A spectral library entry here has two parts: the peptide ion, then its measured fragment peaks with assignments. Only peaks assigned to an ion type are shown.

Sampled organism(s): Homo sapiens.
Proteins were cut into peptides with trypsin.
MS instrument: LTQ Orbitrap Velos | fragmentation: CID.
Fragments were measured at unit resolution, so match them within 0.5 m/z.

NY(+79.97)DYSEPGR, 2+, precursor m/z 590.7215
329.2:486 <y3>
341.2:157 <b2-NH3>
358.1:235 <b2>
458.4:325 <y4>
545.4:999 <y5>
636.3:146 <b4>
708.5:146 <y6>
823.4:406 <y7>
852.3:180 <b6>
Reliability: 99%

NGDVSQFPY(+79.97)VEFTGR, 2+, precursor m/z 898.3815
386.2:58 <b4>
480.3:49 <y4>
601.4:68 <b6>
609.3:77 <y5>
730.3:90 <b7-H2O>
748.4:131 <b7>
749.3:70 <b7 iso1>
845.6:59 <b8>
1030.6:63 <y8-H2O>
1048.5:999 <y8>
1049.4:522 <y8 iso1>
1088.6:120 <b9>
1089.6:62 <b9 iso1>
1195.6:473 <y9>
1196.5:203 <y9 iso1>
1410.6:198 <y11>
Reliability: 95%

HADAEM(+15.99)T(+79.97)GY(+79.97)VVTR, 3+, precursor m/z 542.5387
375.2:114 <y3>
377.7:83 <b7-H3PO4^2>
406.3:104 <b8-H3PO4^2>
429.2:160 <y7-H3PO4^2>
446.2:51 <b8-H2O^2>
455.2:55 <b8^2>
456.3:65 <y4-H2O>
457.2:98 <y4-NH3>
474.2:719 <y4>
475.3:152 <y4 iso1>
478.4:91 <y7^2>
496.2:186 <a5>
502.9:109 <y8-H3PO4^2>
506.2:679 <b5-H2O>
510.0:999 <p-H3PO4^3>
576.8:475 <b9^2>
671.3:64 <b6>
675.8:60 <b11^2>
909.3:99 <b8>
Reliability: 95%